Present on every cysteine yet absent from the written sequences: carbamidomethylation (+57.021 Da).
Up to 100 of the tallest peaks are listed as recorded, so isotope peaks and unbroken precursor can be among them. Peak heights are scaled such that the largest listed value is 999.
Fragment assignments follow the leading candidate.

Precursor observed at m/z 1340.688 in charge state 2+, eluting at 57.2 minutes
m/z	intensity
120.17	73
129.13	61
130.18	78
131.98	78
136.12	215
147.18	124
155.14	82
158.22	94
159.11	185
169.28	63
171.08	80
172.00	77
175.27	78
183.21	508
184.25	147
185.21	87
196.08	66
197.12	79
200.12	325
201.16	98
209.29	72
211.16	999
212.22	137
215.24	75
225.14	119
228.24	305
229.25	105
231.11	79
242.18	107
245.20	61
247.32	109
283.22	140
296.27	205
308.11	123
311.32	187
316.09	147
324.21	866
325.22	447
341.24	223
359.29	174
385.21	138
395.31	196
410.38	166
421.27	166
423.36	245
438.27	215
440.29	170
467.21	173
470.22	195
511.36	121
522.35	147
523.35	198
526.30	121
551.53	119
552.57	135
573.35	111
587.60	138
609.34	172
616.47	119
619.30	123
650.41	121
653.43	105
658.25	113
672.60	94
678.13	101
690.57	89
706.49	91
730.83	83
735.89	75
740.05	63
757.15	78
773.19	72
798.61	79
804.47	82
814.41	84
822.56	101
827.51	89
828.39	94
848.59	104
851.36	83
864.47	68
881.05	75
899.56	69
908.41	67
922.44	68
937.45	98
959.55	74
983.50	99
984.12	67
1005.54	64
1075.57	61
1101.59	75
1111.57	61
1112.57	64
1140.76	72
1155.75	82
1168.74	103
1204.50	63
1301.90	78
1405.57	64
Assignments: 147.18: y1 +K, 359.29: y3 +VI, 522.35: y4 +Y, 609.34: y5 +S, 827.51: y7 +FA, 1111.57: y10 +GNI, 228.24: b2 +NL, 438.27: b4 +PI, 650.41: b6 +IV, 804.47: b8 +PG, 129.13: y1-H2O, 130.18: y1-NH3, 242.18: y2-H2O, 341.24: y3-H2O, 211.16: b2-NH3, 308.11: b3-NH3, 421.27: b4-NH3, 1101.59: b10-H2O, 200.12: a2, 410.38: a4, 523.35: a5, 120.17: immonium F, 136.12: immonium Y, 159.11: immonium W
Top hit: NLPIIVPGWEDSTM(+15.99)GNIFASYVIK
ID confidence: 99%
PTMs: oxidation on M14; Formula: C124H190N28O36S; Share of listed intensity explained: 33%; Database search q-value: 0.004; Stretches of unproven order: N1-L2, P3-I4, I5-V6, P7-G8, W9-M14, G15-I17, F18-A19, V22-I23

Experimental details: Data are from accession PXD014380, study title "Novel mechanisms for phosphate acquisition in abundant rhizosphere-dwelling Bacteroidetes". The sample was obtained from Flavobacterium sp. 316. The sample: strain: DSM2064 (UW101); treatment: phosphate replete; dose: 1.4 mM KH2PO4; medium: Minimal A medium with glucose. The protein sample was treated with trypsin for digestion. Recorded on Orbitrap Fusion ETD. Fragment masses are of low resolution, good to about 0.5 m/z.